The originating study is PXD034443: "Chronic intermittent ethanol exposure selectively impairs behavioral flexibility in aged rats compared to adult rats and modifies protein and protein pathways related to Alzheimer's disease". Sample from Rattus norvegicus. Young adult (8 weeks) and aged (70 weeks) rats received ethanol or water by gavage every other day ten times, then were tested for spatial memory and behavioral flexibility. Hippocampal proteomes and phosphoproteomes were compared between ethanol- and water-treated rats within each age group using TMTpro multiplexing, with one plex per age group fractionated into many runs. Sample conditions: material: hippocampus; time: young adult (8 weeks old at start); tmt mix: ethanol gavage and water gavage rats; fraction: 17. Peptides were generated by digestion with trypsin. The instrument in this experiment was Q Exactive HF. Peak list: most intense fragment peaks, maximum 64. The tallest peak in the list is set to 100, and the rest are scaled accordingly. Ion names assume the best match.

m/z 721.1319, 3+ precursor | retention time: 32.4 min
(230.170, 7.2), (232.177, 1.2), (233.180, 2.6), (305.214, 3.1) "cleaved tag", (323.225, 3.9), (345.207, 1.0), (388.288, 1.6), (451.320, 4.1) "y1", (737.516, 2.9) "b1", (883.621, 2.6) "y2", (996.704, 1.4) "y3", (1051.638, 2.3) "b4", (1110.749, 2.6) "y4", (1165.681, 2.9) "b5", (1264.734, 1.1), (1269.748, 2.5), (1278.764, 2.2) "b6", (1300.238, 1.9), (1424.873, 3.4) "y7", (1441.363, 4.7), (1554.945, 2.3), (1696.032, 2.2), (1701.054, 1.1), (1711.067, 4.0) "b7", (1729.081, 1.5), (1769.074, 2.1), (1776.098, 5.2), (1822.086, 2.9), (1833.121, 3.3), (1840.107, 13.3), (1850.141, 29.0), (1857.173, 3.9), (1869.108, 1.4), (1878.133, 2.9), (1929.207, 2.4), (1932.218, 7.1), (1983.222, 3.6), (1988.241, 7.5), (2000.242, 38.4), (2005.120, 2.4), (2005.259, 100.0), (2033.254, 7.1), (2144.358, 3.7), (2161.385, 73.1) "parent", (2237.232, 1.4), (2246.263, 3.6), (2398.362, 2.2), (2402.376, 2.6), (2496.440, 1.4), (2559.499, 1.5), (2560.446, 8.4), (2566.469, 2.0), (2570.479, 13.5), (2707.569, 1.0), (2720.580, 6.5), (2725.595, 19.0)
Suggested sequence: [+304.2071]-K[+304.2071]GQENLK[+304.2071]K[+304.2071] 0.90
Mods: a TMTpro tag on the N-terminus, a TMTpro tag on K1, a TMTpro tag on K7 and a TMTpro tag on K8; Formula: C72[13C]28H173N17[15N]8O25; Theoretical neutral mass: 2160.3737 Da; Bond coverage: 5 of 7; Neutral mass: 2160.374 Da